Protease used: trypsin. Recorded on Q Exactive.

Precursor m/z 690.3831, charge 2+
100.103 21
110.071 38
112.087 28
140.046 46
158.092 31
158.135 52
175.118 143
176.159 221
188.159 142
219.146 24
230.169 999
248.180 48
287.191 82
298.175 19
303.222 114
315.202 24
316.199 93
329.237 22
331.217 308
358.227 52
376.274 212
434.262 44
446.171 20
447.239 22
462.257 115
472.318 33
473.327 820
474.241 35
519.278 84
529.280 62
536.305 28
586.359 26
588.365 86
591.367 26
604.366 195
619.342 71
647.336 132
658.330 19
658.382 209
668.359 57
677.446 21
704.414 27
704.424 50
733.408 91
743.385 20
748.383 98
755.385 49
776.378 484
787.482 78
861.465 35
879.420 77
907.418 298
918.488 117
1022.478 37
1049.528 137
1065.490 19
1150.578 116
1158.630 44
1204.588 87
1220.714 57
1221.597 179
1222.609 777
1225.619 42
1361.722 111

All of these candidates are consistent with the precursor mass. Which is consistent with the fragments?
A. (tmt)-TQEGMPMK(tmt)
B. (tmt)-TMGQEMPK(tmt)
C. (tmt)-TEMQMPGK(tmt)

(tmt)-TMGQEMPK(tmt), labeled B.

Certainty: 0.90
Assigned peaks:
tag ion	230.169
a1	303.222
b1	331.217
y1	376.274
a2	434.262
int. MGQE	446.171
b2	462.257
y2	473.327
b3	519.278
y3-H2O	586.359
y3	604.366
a4	619.342
b4	647.336
y4	733.408
a5	748.383
b5	776.378
y5	861.465
a6	879.420
b6	907.418
y6	918.488
y7	1049.528